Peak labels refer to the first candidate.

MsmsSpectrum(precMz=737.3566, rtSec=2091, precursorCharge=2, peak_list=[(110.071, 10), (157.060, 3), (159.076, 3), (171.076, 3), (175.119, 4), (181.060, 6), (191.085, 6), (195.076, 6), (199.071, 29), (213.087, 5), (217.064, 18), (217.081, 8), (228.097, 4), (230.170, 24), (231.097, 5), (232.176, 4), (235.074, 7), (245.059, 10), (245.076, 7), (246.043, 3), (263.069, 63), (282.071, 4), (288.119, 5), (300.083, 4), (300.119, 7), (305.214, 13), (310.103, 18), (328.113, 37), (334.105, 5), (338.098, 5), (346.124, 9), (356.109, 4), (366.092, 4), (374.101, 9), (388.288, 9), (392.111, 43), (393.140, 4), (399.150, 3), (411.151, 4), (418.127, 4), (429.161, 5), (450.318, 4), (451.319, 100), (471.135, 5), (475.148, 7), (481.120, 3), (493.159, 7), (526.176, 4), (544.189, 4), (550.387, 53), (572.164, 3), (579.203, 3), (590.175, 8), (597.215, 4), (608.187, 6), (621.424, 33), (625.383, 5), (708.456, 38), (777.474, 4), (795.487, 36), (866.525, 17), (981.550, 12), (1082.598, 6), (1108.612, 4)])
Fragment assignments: {"451.319": "y1", "550.387": "y2", "621.424": "y3", "708.456": "y4", "795.487": "y5", "866.525": "y6", "981.550": "y7", "1082.598": "y8", "263.069": "b2", "392.111": "b3", "493.159": "b4", "608.187": "b5", "777.474": "y5-H2O", "199.071": "b2-CH4SO", "245.059": "b2-H2O", "328.113": "b3-CH4SO", "374.101": "b3-H2O", "429.161": "b4-CH4SO", "475.148": "b4-H2O", "544.189": "b5-CH4SO", "590.175": "b5-H2O", "235.074": "a2", "159.076": "internal-AS", "213.087": "internal-ET-H2O", "217.081": "internal-TD", "231.097": "internal-ET", "245.076": "internal-DE", "288.119": "internal-TDA", "346.124": "internal-DET", "305.214": "cleaved tag"}
Peptide matches:
  M[Oxidation]DETDASSAVK[TMTpro]	near certain
Mods: oxidation on M1 and a TMTpro tag on K11; Chemical formula: C53[13C]7H101N13[15N]2O25S; Explained intensity: 75%; Cleavages seen: 9 of 10; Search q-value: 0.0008; Protein: TAR DNA-binding protein 43 (Tardbp, Q921F2); Protein positions: 85-95; Species: Mus musculus; Measured neutral mass: 1472.699 Da; Stretches of unproven order: M1-D2

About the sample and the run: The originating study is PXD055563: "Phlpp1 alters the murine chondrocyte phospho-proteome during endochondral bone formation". The sample derives from Mus musculus. Sample details: material: chondrocytes; extract: total protein (unenriched); fraction: 04. Enzyme: trypsin. Run on Orbitrap Fusion Lumos.